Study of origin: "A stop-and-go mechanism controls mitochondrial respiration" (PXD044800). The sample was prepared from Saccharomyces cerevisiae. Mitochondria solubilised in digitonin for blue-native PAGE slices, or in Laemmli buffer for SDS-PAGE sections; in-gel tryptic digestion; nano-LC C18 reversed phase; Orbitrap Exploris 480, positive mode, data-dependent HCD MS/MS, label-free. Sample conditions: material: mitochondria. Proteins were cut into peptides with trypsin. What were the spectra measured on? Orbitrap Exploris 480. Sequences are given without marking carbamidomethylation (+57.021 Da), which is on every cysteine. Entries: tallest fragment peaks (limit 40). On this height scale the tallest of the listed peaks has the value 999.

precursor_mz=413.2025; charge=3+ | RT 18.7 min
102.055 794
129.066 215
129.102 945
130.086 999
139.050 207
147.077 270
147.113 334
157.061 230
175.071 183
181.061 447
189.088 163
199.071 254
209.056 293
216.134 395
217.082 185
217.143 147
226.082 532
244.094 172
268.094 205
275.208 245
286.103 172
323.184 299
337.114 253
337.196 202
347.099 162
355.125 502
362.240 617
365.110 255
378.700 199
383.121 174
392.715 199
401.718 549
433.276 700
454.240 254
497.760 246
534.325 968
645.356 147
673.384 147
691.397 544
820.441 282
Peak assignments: y1+ (147.11), y2+ (275.21), y3+ (362.24), y4+ (433.28), y4++ (217.14), y5+ (534.33), y7+ (820.44), y8++ (454.24), y9++ (497.76), b2+ (244.09), y1-H2O+ (129.10), y1-NH3+ (130.09), y7-H2O++ (401.72), b2-H2O+ (226.08), a1+ (102.06), SS-CO internal (147.08), SS-H2O internal (157.06), SS internal (175.07), SK internal (216.13)
Top candidate: ENSSE[+14.0157]E[+14.0157]TASKK (strong, 85%) or anything else (very weak, 15%)
Mods: methylation on E5 and methylation on E6
Chemical formula: C49H84N14O23
Theoretical neutral mass: 1236.5834 Da
Precursor error: +1.9 ppm
Explained intensity: 63%
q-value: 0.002
Protein's organism: Saccharomyces cerevisiae
Neutral mass: 1236.586 Da
Order not shown by the fragments: E1-N2